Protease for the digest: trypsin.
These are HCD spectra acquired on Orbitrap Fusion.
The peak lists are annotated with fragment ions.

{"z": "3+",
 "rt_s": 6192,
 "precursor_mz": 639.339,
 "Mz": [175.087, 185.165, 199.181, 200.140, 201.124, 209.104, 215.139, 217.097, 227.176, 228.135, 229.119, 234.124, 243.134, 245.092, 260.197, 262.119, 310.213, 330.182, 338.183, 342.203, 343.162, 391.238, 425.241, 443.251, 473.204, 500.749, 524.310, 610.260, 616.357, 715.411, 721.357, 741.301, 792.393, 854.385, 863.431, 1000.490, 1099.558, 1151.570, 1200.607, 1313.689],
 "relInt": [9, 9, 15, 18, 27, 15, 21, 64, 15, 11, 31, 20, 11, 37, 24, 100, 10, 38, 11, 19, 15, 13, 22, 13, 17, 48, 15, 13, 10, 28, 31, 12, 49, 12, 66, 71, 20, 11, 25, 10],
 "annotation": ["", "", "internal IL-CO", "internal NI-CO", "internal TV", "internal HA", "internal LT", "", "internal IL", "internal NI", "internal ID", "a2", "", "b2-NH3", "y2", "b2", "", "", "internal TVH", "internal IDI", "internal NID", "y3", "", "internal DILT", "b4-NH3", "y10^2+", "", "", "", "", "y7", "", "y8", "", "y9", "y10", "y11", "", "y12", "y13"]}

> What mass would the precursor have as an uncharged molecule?
The calculation (m/z − 1.00728) × 3 returns 1914.995 Da.

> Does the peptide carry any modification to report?
No, nothing to report.

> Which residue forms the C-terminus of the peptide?
Lysine (K).

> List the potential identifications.
FNIDILTVHAAGGSEMLK (99%)

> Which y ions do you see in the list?
y2, y3, y7, y8, y9, y10, y11, y12 and y13.